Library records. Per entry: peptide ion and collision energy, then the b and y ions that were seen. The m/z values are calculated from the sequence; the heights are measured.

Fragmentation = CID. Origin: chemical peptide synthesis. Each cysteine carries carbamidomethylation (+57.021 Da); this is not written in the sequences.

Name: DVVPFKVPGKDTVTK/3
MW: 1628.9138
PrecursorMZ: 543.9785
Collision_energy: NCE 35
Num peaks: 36
174.1181 1 y3²⁺
215.1026 9 b2
248.1605 1 y2
282.1554 1 y5²⁺
314.1711 3 b3
343.6972 1 b6²⁺
346.2029 1 y6²⁺
347.2289 1 y3
393.2314 1 b7²⁺
411.2238 1 b4
423.2400 3 y8²⁺
441.7578 1 b8²⁺
448.2766 1 y4
470.2686 1 b9²⁺
472.7742 19 y9²⁺
534.3160 1 b10²⁺
536.8217 1 y10²⁺
558.2922 1 b5
563.3035 1 y5
591.8295 1 b11²⁺
610.3559 1 y11²⁺
642.3533 1 b12²⁺
658.8823 100 y12²⁺
686.3872 1 b6
691.3985 1 y6
708.4165 20 y13²⁺
742.4114 1 b14²⁺
748.4199 1 y7
785.4556 1 b7
845.4727 4 y8
882.5084 1 b8
939.5298 1 b9
944.5411 1 y9
1067.6248 1 b10
1072.6361 1 y10
1219.7045 1 y11

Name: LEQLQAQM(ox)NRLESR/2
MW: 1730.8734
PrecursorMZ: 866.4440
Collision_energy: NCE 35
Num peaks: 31
243.1339 1 b2
262.1510 84 y2
371.1925 25 b3
391.1936 10 y3
461.2322 1 y7²⁺
484.2766 8 b4
504.2776 20 y4
525.2615 2 y8²⁺
560.7800 7 y9²⁺
612.3351 12 b5
624.8093 6 y10²⁺
660.3787 11 y5
671.3508 6 b11²⁺
681.3513 14 y11²⁺
683.3723 16 b6
735.8721 7 b12²⁺
745.3806 88 y12²⁺
774.4217 22 y6
779.3881 5 b13²⁺
811.4308 13 b7
921.4571 3 y7
958.4662 2 b8
1049.5156 2 y8
1072.5092 3 b9
1120.5527 1 y9
1228.6102 15 b10
1248.6113 1 y10
1341.6943 8 b11
1470.7369 100 b12
1489.7540 1 y12
1557.7689 5 b13

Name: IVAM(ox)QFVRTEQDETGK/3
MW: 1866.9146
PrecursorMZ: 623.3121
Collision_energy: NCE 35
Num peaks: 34
204.1343 1 y2
213.1598 5 b2
275.1294 1 y5²⁺
284.1969 1 b3
305.1819 1 y3
339.1587 1 y6²⁺
431.2323 1 b4
434.2245 1 y4
454.2038 1 y8²⁺
481.2680 1 b8²⁺
532.2543 9 y9²⁺
549.2515 2 y5
559.2908 2 b5
581.7886 4 y10²⁺
596.3132 5 b10²⁺
655.3228 3 y11²⁺
660.3425 2 b11²⁺
677.3101 3 y6
706.3593 1 b6
717.8559 2 b12²⁺
719.3521 6 y12²⁺
782.3772 1 b13²⁺
792.8698 4 y13²⁺
805.4277 2 b7
806.3527 1 y7
828.3883 100 y14²⁺
832.9011 1 b14²⁺
861.4118 1 b15²⁺
877.9225 9 y15²⁺
907.4003 1 y8
961.5288 1 b8
1062.5764 1 b9
1162.5698 1 y10
1191.6190 1 b10

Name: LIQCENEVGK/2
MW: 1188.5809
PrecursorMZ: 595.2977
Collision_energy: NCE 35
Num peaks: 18
204.1343 23 y2
227.1754 22 b2
273.6477 1 y5²⁺
303.2027 19 y3
338.1690 1 y6²⁺
355.2340 20 b3
418.1844 2 y7²⁺
515.2646 8 b4
546.2882 20 y5
644.3073 16 b5
675.3308 23 y6
758.3502 4 b6
835.3615 96 y7
887.3928 11 b7
963.4200 100 y8
986.4612 26 b8
1043.4827 5 b9
1076.5040 2 y9

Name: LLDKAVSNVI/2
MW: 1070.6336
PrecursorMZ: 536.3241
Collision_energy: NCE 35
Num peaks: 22
227.1754 14 b2
231.1703 10 y2
271.1708 1 b5²⁺
320.7050 1 b6²⁺
342.2024 3 b3
345.2133 3 y3
364.2211 1 b7²⁺
421.2425 15 b8²⁺
423.2400 1 y8²⁺
432.2453 11 y4
470.2973 12 b4
470.7767 100 b9²⁺
531.3137 1 y5
541.3344 2 b5
602.3508 2 y6
640.4028 28 b6
727.4349 9 b7
730.4457 5 y7
841.4778 39 b8
845.4727 46 y8
940.5462 22 b9
958.5568 2 y9

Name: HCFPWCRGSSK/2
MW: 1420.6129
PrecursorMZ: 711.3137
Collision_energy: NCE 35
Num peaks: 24
234.1448 1 y2
298.0968 47 b2
321.1768 1 y3
378.1983 4 y4
445.1653 20 b3
489.2347 6 y8²⁺
522.7182 3 b7²⁺
534.2994 5 y5
542.2180 2 b4
551.2289 1 b8²⁺
594.7449 8 b9²⁺
638.2609 15 b10²⁺
642.7842 82 y10²⁺
694.3301 24 y6
728.2973 2 b5
880.4094 6 y7
888.3280 4 b6
977.4622 100 y8
1044.4291 3 b7
1101.4506 2 b8
1124.5305 83 y9
1188.4825 2 b9
1275.5146 3 b10
1284.5613 12 y10

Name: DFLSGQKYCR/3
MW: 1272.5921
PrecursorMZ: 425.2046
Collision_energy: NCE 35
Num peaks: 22
168.0784 1 y2²⁺
175.1190 1 y1
249.6101 1 y3²⁺
263.1026 15 b2
313.6576 1 y4²⁺
335.1496 1 y2
376.1867 4 b3
377.6869 2 y5²⁺
406.1976 8 y6²⁺
449.7136 40 y7²⁺
463.2187 1 b4
470.2322 1 b8²⁺
498.2129 1 y3
506.2556 100 y8²⁺
520.2402 1 b5
550.2475 1 b9²⁺
579.7899 2 y9²⁺
626.3079 1 y4
648.2988 1 b6
754.3665 1 y5
776.3937 1 b7
811.3879 1 y6

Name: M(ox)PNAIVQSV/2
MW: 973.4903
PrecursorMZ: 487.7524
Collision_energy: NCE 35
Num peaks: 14
205.1183 53 y2
245.0954 3 b2
333.1768 31 y3
359.1384 2 b3
430.1755 11 b4
432.2453 43 y4
543.2595 53 b5
545.3293 3 y5
616.3665 3 y6
642.3279 56 b6
730.4094 1 y7
770.3865 100 b7
827.4622 1 y8
857.4186 42 b8

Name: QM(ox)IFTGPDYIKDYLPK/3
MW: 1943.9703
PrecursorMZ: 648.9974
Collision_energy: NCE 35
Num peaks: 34
244.1656 11 y2
276.1013 2 b2
318.1736 1 y5²⁺
357.2496 2 y3
382.2211 2 y6²⁺
389.1853 2 b3
438.7631 2 y7²⁺
520.2947 38 y8²⁺
520.3130 38 y4
536.2537 2 b4
577.8082 2 y9²⁺
626.3346 15 y10²⁺
635.3399 9 y5
637.3014 52 b5
654.8453 12 y11²⁺
655.8261 2 b11²⁺
694.3229 1 b6
705.3692 100 y12²⁺
713.3396 5 b12²⁺
763.4349 12 y6
778.9034 85 y13²⁺
791.3756 2 b7
835.4454 48 y14²⁺
851.4133 4 b14²⁺
876.5189 5 y7
899.9396 6 b15²⁺
906.4026 2 b8
908.9631 3 y15²⁺
1039.5823 2 y8
1069.4659 1 b9
1154.6093 1 y9
1182.5499 1 b10
1251.6620 1 y10
1409.7311 1 y12

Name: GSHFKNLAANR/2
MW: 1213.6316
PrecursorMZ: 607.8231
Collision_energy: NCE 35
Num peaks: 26
175.1190 2 y1
279.1452 1 b5²⁺
282.1197 23 b3
289.1619 4 y2
336.1666 1 b6²⁺
360.1990 10 y3
392.7086 1 b7²⁺
393.7327 2 y7²⁺
429.1881 28 b4
431.2361 21 y4
463.7458 1 b9²⁺
467.2669 7 y8²⁺
520.7672 1 b10²⁺
535.7963 100 y9²⁺
544.3202 19 y5
557.2831 13 b5
579.3123 17 y10²⁺
658.3631 66 y6
671.3260 2 b6
784.4100 9 b7
786.4581 73 y7
855.4471 9 b8
926.4843 4 b9
933.5265 57 y8
1040.5272 6 b10
1070.5853 1 y9